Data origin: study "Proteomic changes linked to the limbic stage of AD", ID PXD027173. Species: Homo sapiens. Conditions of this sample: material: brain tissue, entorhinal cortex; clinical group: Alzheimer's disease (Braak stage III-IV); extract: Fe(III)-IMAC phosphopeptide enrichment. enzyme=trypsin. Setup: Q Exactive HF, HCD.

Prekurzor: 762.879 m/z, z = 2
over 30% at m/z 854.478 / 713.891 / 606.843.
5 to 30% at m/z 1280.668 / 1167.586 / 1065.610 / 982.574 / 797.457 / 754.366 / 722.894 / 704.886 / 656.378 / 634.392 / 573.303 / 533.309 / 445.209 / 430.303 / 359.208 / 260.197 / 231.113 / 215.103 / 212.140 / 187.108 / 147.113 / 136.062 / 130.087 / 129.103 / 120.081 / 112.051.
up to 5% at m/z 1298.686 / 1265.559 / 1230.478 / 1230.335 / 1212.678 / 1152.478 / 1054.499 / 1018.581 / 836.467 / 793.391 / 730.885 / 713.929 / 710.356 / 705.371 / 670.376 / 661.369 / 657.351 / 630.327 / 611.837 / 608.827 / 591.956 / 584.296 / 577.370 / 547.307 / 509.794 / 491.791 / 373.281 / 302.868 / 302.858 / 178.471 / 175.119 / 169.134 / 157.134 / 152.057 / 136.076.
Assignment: DVFT[Phospho]KGYGFGLIK
Match probability: 0.99
Mods: phosphorylation on T4; Intensity explained: 78%; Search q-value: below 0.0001; Taxon: Homo sapiens; Observed mass: 1523.743 Da; Residues whose order the peaks leave open: F3-T4
Fragment ions: F immonium 120.081; y(1)-H2O 129.103; y(1)-NH3 130.087; Y immonium 136.076; y(1) 147.113; a(2) 187.108; b(2) 215.103; y(2) 260.197; y(3) 373.281; y(4) 430.303; b(4)-H3PO4 445.209; y(9)²⁺ 491.791; y(10)-H3PO4²⁺ 533.309; b(5)-H3PO4 573.303; y(5) 577.370; b(11)-H3PO4²⁺ 584.296; y(11)-H3PO4²⁺ 606.843; b(6)-H3PO4 630.327; y(6) 634.392; y(12)-H3PO4²⁺ 656.378; y(12)²⁺ 705.371; precursor-H3PO4²⁺ 713.891; precursor-NH3²⁺ 754.366; b(7)-H3PO4 793.391; y(7) 797.457; y(8) 854.478; y(9) 982.574; b(10)-H3PO4 1054.499; y(10)-H3PO4 1065.610; b(10) 1152.478; b(11)-H3PO4 1167.586; y(11)-H3PO4 1212.678; b(11) 1265.559; b(12)-H3PO4 1280.668